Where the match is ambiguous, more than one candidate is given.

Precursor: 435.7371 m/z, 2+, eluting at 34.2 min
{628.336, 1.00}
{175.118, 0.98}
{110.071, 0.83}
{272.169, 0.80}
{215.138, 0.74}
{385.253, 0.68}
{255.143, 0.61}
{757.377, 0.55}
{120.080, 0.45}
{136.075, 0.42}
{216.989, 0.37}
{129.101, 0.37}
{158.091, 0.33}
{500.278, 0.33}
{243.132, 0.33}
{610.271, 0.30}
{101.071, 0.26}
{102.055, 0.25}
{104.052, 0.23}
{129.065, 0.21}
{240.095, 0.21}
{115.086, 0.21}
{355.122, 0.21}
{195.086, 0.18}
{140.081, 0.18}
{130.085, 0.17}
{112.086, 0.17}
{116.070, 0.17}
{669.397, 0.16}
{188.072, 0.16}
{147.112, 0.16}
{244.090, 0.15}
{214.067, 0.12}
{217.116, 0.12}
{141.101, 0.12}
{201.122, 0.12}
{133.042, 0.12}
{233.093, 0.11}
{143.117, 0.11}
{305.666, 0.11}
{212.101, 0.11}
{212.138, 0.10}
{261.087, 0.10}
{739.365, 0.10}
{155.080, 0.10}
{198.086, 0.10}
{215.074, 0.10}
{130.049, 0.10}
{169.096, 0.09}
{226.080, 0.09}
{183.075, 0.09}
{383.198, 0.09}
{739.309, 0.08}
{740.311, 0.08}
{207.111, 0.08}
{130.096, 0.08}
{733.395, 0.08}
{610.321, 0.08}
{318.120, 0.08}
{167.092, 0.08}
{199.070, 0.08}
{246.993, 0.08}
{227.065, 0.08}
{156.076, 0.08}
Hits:
#1 IEQDIPR (confidence 99%)
Chemical formula: C37H63N11O13; Bonds covered: 6 of 6; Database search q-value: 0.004; From protein: histidine--tRNA ligase (Bma-hars-1, A0A0I9N5H6); Residues: 501-507; Organism: Brugia malayi
Assigned peaks:
628.336: y5
175.118: y1
272.169: y2
215.138: a2
385.253: y3
255.143: y2-NH3
757.377: y6
158.091: y1-NH3
500.278: y4
243.132: b2
101.071: Q immonium
102.055: E immonium
112.086: R-NH3 immonium
244.090: int. QD
305.666: y5-H2O++
739.365: y6-H2O
610.321: y5-H2O

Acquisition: Organism: Brugia malayi. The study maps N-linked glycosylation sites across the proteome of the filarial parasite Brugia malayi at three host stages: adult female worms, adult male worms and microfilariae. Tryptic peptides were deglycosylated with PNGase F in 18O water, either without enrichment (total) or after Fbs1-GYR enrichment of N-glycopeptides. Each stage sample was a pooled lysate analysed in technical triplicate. Sample conditions: material: microfilariae; time: microfilariae; treatment: PNGase F deglycosylation in 18O water; extract: total tryptic peptides (no enrichment). Digestion enzyme: trypsin. Instrument and fragmentation method: Q Exactive, HCD.